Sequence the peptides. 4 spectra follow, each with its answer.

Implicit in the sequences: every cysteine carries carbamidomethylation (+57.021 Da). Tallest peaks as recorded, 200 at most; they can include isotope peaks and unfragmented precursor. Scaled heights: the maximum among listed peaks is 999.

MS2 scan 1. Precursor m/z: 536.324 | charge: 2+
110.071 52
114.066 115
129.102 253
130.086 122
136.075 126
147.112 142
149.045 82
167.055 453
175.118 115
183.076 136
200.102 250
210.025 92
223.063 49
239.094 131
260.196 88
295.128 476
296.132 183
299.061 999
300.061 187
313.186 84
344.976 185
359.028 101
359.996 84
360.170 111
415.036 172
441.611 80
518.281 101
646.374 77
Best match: AQLLKEELK
Match confidence: confident
Chemical formula: C48H86N12O15
Organism: Rattus norvegicus
Peak annotations:
  129.102 y1-18
  130.086 y1-17
  147.112 y1
  183.076 b2-17
  200.102 b2
  260.196 y2
  313.186 b3
  518.281 y4
  646.374 y5

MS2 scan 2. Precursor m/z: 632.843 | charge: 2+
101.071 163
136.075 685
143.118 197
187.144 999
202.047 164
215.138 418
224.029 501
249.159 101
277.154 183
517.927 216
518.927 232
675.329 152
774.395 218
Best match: TLYIVADNVEK
Match confidence: fairly confident
Chemical formula: C57H93N13O19
Organism: Rattus norvegicus
Peak annotations:
  136.075 Y immonium
  187.144 a2
  215.138 b2
  249.159 int. LY-28
  277.154 int. LY
  675.329 y6
  774.395 y7

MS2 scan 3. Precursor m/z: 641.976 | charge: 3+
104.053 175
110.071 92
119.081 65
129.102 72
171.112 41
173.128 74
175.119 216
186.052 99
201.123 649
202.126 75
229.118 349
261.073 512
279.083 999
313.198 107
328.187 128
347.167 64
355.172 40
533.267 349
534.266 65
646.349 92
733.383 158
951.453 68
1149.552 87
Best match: DIVMTQSPTSMSISVGDR
Match confidence: confident
Chemical formula: C78H134N22O30S2
Peak annotations:
  104.053 M immonium
  175.119 y1
  201.123 a2
  202.126 a2 M+1
  229.118 b2
  328.187 b3
  347.167 y3
  533.267 y5
  534.266 y5 M+1
  646.349 y6
  733.383 y7
  951.453 y9
  1149.552 y11

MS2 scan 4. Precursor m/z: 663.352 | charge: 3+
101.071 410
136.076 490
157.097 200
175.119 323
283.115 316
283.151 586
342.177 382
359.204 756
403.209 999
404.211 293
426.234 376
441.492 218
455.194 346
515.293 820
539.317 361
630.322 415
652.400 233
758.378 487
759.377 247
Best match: SPQLLIYGASSLQDGVPSR
Match confidence: fairly confident
Chemical formula: C87H142N24O29
Peak annotations:
  101.071 Q immonium
  136.076 Y immonium
  157.097 a2
  175.119 y1
  342.177 y3-17
  359.204 y3
  426.234 b4
  515.293 y5
  539.317 b5
  630.322 y6
  652.400 b6
  758.378 y7
  759.377 y7 M+1

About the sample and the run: The sample originates from Rattus norvegicus. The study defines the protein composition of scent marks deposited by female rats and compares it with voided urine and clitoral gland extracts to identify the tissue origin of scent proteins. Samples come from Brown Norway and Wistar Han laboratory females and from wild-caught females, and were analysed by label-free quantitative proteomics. The proteins had been digested by trypsin.